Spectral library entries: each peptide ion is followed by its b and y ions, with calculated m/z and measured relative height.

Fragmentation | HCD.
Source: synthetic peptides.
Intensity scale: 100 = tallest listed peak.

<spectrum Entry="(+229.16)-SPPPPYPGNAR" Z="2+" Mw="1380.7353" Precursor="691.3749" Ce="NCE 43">
<mzs>317.202 436.225 871.442 514.273 774.389 1065.548 968.495 175.119 484.751 414.255 387.698 533.277 677.337 246.156 868.477 257.640 417.220 339.172 360.199 511.308</mzs>
<intensities>100 81 77 64 61 58 50 27 18 17 11 10 9 7 6 5 4 3 3 3</intensities>
<ion>"b1" "y8^2" "y8" "y5" "y7" "y10" "y9" "y1" "y9^2" "b2" "y7^2" "y10^2" "y6" "y2" "b6" "y5^2" "y4" "y6^2" "y3" "b3"</ion>
</spectrum>

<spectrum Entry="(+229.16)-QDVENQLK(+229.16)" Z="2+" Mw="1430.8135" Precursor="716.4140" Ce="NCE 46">
<mzs>473.256 376.276 358.229 572.324 701.367 815.410 489.360 943.468 731.461 617.418 860.504 959.572 1074.599 1056.552</mzs>
<intensities>100 33 27 21 21 20 16 10 7 5 5 3 3 2</intensities>
<ion>"b2" "y1" "b1" "b3" "b4" "b5" "y2" "b6" "y4" "y3" "y5" "y6" "y7" "b7"</ion>
</spectrum>

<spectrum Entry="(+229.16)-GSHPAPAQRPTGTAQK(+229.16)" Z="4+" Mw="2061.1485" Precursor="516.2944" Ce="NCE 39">
<mzs>692.399 511.283 374.224 256.145 340.190 643.873 727.917 304.671 376.276 504.334 608.354 776.444 931.541 461.935 575.371 679.372 287.192 1228.675 466.274 733.441</mzs>
<intensities>100 76 13 12 12 11 11 9 8 6 6 6 6 5 3 3 2 2 1 1</intensities>
<ion>"y11^2" "b3" "b2" "b3^2" "b5^2" "y10^2" "y12^2" "b4^2" "y1" "y2" "y9^2" "y13^2" "y7" "y11^3" "y3" "b5" "b1" "b10" "y7^2" "y5"</ion>
</spectrum>